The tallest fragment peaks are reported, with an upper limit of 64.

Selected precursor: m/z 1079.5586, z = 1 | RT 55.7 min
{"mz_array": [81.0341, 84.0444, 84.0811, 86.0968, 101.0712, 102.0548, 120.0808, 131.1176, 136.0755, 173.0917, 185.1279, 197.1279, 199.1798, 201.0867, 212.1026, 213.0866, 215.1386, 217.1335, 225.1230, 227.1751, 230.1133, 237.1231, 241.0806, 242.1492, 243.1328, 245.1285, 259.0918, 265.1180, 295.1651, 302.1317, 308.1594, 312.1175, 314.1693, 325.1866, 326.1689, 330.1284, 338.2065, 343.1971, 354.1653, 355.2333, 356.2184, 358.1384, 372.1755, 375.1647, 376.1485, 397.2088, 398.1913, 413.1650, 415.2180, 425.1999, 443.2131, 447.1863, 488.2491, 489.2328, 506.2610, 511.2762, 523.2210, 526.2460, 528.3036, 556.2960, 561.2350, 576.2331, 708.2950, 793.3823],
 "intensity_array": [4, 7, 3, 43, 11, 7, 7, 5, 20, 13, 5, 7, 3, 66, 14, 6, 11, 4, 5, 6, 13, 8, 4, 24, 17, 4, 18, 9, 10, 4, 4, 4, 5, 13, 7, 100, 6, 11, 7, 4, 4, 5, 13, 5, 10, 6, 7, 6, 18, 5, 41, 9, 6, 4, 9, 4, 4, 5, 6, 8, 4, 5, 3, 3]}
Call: AEEILQTYL, 98%
Cleavages seen: 5 of 8
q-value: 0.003
Interpreted peaks:
  84.0444 immonium E-H2O
  86.0968 immonium L/I
  101.0712 immonium Q
  102.0548 immonium E
  136.0755 immonium Y
  173.0917 a2
  199.1798 internal-IL-CO
  201.0867 b2
  212.1026 internal-QT-H2O
  215.1386 internal-EI-CO
  225.1230 internal-EI-H2O
  227.1751 internal-IL
  230.1133 internal-QT
  237.1231 internal-TY-CO
  241.0806 internal-EE-H2O
  242.1492 internal-LQ
  243.1328 internal-EI
  259.0918 internal-EE
  265.1180 internal-TY
  295.1651 y2
  302.1317 a3
  325.1866 internal-LQT-H2O
  330.1284 b3
  338.2065 internal-EIL-H2O
  343.1971 internal-LQT
  354.1653 internal-EEI-H2O
  355.2333 internal-ILQ
  356.2184 internal-EIL
  372.1755 internal-EEI
  415.2180 a4
  425.1999 b4-H2O
  443.2131 b4
  506.2610 y4-H2O
  528.3036 a5
  556.2960 b5

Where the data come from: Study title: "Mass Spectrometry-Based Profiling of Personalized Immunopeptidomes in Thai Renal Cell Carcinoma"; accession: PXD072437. Source species: Homo sapiens. Immunopeptidomes of renal cell carcinoma tumours from 13 patients were profiled to find tumour-specific HLA class I ligands and neoantigens. Patient exome sequencing gave personalised protein databases. Peptides were identified by database search and de novo sequencing, and each tumour's peptides were fractionated and run as a fraction series. Recorded for this sample: material: kidney tumour tissue; clinical group: renal cell carcinoma; extract: HLA class I immunopeptides (W6/32 immunoprecipitation); fraction: 6. Digestion enzyme: none used. Measured on Q Exactive HF.